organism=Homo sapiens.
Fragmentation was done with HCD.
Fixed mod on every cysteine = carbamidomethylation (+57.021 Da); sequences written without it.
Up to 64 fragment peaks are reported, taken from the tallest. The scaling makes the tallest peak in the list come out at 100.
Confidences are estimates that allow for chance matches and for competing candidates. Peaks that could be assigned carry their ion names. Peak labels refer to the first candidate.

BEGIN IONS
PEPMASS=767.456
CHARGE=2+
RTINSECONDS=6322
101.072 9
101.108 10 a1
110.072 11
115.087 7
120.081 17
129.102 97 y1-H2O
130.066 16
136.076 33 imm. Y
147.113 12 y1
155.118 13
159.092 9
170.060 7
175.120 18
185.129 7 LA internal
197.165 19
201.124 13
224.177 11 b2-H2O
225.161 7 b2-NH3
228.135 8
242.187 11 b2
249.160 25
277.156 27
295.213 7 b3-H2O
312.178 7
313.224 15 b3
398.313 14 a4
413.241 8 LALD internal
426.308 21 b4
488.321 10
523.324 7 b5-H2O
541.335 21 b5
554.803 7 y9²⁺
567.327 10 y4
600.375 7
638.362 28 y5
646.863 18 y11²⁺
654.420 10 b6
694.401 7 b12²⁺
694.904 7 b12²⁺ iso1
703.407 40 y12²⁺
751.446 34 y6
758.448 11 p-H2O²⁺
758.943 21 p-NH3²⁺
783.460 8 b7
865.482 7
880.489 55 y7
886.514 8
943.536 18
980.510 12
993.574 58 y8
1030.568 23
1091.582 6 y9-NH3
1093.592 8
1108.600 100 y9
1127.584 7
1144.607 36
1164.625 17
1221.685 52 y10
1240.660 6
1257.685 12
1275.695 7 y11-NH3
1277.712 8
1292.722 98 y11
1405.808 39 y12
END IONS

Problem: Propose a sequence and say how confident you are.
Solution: KLALDIEIATYRK
Posterior probability: 99%
Not ruled out: none close

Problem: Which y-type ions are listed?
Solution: y1, y4, y5, y6, y7, y8, y9, y10, y11 and y12.

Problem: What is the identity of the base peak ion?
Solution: That peak, m/z 1108.600, is y9: the last 9 residues (DIEIATYRK), charge 1+.